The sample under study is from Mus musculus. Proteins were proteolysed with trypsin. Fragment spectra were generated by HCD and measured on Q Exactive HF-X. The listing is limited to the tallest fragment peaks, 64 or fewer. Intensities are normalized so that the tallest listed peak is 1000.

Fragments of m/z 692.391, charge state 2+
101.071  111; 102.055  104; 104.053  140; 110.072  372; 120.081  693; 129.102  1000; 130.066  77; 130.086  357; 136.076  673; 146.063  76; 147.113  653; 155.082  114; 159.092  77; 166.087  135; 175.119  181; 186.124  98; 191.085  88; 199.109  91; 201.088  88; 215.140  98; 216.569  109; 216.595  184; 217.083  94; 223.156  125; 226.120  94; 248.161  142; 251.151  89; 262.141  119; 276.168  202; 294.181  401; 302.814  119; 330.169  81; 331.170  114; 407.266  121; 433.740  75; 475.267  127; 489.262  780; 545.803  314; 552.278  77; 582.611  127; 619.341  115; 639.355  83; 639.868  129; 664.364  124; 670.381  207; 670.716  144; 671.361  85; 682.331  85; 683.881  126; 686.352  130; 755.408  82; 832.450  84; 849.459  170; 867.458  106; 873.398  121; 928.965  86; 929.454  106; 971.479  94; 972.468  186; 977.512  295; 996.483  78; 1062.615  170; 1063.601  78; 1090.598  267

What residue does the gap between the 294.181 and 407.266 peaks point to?
The gap amounts to 113.085; the matching residue is leucine or isoleucine (L/I) at residue mass 113.084.

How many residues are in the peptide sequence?
The peptide has 11 residues.

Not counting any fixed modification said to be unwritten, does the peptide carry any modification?
None to report.

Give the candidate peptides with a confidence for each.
{"HIRELAEQLFK": 0.99}

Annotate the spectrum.
mz,ion
147.113,y1
294.181,y2
407.266,y3
664.364,y5
251.151,b2
849.459,b7
977.512,b8
489.262,b8(2+)
1090.598,b9
545.803,b9(2+)
619.341,b10(2+)
129.102,y1-H2O
130.086,y1-NH3
276.168,y2-H2O
223.156,a2
683.881,p-NH3(2+)
201.088,AE internal
101.071,imm Q
102.055,imm E
110.072,imm H
120.081,imm F

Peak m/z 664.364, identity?
The peak at m/z 664.364 belongs to y5, i.e. the last 5 residues (EQLFK), charge 1+.

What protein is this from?
Myotubularin-related protein 13 (Sbf2, E9PXF8), residues 454 to 464.

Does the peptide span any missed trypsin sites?
The sequence shows 1: after R3.

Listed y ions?
y1, y2, y3 and y5.